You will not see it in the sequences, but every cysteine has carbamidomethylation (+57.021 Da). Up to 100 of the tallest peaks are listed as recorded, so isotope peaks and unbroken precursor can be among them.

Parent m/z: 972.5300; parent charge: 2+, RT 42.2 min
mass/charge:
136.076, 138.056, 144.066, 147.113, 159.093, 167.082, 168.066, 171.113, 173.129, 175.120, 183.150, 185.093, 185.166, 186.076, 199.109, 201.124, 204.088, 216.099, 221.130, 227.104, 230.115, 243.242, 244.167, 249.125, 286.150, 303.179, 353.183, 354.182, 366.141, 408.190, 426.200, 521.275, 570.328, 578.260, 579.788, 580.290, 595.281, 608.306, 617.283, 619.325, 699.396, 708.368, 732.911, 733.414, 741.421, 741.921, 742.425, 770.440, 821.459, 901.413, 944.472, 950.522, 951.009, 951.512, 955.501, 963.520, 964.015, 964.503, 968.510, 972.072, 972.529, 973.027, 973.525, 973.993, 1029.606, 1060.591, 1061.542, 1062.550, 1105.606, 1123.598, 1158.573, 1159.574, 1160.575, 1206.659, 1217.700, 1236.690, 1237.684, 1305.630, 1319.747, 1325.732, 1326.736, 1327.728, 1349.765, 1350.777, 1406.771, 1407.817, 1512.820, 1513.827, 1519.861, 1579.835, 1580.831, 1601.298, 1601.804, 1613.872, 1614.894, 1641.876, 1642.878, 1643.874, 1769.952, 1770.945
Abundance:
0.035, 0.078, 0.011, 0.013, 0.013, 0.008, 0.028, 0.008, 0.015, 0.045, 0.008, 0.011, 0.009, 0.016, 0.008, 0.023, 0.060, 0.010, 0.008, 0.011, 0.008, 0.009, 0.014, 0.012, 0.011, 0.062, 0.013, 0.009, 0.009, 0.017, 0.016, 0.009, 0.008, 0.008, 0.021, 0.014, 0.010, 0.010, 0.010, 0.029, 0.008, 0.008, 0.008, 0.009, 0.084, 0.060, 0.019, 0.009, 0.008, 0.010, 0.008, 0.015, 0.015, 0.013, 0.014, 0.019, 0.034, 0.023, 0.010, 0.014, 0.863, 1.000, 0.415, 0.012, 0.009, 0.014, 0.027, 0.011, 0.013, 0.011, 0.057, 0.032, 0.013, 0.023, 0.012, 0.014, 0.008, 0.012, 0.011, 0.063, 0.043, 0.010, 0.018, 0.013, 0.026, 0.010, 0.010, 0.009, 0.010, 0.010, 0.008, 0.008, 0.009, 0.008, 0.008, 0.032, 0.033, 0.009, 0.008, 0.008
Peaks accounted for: y1+ +R = 175.120, y2+ +Q = 303.179, y4+ +YE = 595.281, y5+ +I = 708.368, y6+ +L = 821.459, y7+ +F = 968.510, y10+ +PFL = 1325.732, y11++ +R = 741.421, b2+ +FT = 249.125, b5+ +VDR = 619.325, b9+ = 1123.598, b10+ +L = 1236.690, b11+ +I = 1349.765, b12+ +Y = 1512.820, b13+ +E = 1641.876, b14+ +Q = 1769.952, y2-NH3+ = 286.150, y4-NH3+ = 578.260, y7-H2O+ = 950.522, y11-NH3++ = 732.911, y12-NH3+ = 1579.835, b9-H2O+ = 1105.606, a2+ = 221.130, a13+ = 1613.872, p-H2O++ = 963.520, p-NH3++ = 964.015, p++ = 972.529, immonium Y = 136.076, y11-NH3++ isotope = 733.414, y11++ isotope = 741.921, y11++ 2nd isotope = 742.425, p++ isotope = 973.027, p++ 2nd isotope = 973.525, b10+ isotope = 1237.684, y10+ isotope = 1326.736, y10+ 2nd isotope = 1327.728, b11+ isotope = 1350.777, b12+ isotope = 1513.827, y12-NH3+ isotope = 1580.831, b13+ isotope = 1642.878, b13+ 2nd isotope = 1643.874, b14+ isotope = 1770.945
Hits:
1. FTVDRPFLFLIYEQR, probability 0.99
Molecular formula: C94H138N22O23
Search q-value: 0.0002
Protein: Serpin family D member 1 (SERPIND1, F7BM31)
Organism: Equus caballus
Stretches of unproven order: F1-T2, V3-D4, P6-L8

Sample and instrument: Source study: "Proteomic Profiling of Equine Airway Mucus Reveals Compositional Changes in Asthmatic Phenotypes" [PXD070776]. organism=Equus caballus. enzyme=trypsin. Acquired on Q Exactive HF with HCD.